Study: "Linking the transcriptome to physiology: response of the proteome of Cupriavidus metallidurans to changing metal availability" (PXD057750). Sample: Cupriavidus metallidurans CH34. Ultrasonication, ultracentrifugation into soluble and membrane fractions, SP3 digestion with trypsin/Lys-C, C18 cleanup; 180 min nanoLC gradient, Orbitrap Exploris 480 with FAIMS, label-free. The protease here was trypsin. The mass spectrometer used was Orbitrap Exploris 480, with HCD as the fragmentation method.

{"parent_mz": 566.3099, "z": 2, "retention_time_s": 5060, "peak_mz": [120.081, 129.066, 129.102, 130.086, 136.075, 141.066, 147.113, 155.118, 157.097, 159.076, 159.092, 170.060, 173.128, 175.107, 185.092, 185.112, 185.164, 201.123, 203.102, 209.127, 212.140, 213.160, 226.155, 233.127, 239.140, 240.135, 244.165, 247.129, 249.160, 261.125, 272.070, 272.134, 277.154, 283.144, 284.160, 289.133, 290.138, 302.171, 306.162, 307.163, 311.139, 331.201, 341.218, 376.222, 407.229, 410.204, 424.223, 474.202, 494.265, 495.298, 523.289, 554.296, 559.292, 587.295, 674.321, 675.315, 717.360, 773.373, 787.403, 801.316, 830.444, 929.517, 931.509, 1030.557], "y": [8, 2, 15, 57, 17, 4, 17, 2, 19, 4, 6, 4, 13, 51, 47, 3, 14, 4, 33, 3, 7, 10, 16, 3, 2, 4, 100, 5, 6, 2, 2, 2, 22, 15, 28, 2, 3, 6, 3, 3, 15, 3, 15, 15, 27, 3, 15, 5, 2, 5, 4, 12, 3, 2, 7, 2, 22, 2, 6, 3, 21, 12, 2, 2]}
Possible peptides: {"TTVLYFYPK": 0.99}
Modifications: none
Chemical formula: C57H82N10O14
Calculated monoisotopic mass: 1130.6012 Da
Mass error: +3.6 ppm
Protein match: thioredoxin-dependent peroxiredoxin (bcp, Q1LLX8)
Location: 30-38
Neutral mass: 1130.605 Da
Order not shown by the fragments: none
Fragment annotation:
244.165 → y2
130.086 → y1-NH3
175.107 → a2
185.092 → b2-H2O
203.102 → b2
284.160 → b3-H2O
407.229 → y3
277.154 → LY internal
717.360 → y5
830.444 → y6
147.113 → y1
136.075 → Y immonium
226.155 → y2-H2O
424.223 → LYF internal
311.139 → YF internal
129.102 → y1-H2O
376.222 → VLY internal
283.144 → YF-CO internal
185.164 → VL-CO internal
173.128 → TV-CO internal
929.517 → y7
554.296 → y4
213.160 → VL internal
120.081 → F immonium
249.160 → LY-CO internal
302.171 → b3
474.202 → YFY internal
523.289 → VLYF internal
201.123 → TV internal
233.127 → YP-CO internal
261.125 → YP internal
1030.557 → y8